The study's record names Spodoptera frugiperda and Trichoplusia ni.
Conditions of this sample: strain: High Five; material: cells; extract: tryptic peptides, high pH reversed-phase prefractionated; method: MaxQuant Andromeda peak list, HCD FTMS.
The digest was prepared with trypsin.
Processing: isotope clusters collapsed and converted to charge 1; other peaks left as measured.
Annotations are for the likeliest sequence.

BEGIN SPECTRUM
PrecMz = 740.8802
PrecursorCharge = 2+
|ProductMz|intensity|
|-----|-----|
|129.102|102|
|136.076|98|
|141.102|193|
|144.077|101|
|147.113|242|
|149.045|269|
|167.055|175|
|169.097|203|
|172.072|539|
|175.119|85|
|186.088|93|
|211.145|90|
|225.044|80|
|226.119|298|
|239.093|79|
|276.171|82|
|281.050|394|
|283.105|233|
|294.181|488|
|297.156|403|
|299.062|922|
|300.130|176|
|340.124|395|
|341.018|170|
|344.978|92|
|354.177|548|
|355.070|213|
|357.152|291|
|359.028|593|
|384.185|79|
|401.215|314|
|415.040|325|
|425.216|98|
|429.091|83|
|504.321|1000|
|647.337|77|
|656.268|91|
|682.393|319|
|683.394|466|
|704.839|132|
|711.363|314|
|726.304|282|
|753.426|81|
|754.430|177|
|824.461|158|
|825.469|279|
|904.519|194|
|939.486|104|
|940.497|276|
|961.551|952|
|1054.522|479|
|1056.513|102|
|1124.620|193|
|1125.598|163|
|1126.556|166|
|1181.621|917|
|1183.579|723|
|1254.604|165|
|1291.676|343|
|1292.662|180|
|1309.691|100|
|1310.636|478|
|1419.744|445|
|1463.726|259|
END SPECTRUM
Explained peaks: 147.113 y1 +K, 294.181 y2 +F, 504.321 y4 +PI, 904.519 y8, 961.551 y9 +G, 1124.620 y10 +Y, 1181.621 y11 +G, 1309.691 y12 +Q, 172.072 b1 +[Carbamyl]-Q, 300.130 b2 +Q, 357.152 b3 +G, 129.102 y1-H2O, 276.171 y2-H2O, 1291.676 y12-H2O, 1292.662 y12-NH3, 283.105 b2-NH3, 340.124 b3-NH3, 144.077 a1, 401.215 GQSK internal, 136.076 imm. Y
Proposed peptide: [Carbamyl]-QQGYGGQSKPIFK
Chance of being right: 0.90
Molecular formula: C66H101N19O20
Mass error: -0.8 ppm
Intensity explained: 38%
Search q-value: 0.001
Protein's organism: Spodoptera frugiperda
Order not shown by the fragments: G6-K9, P10-I11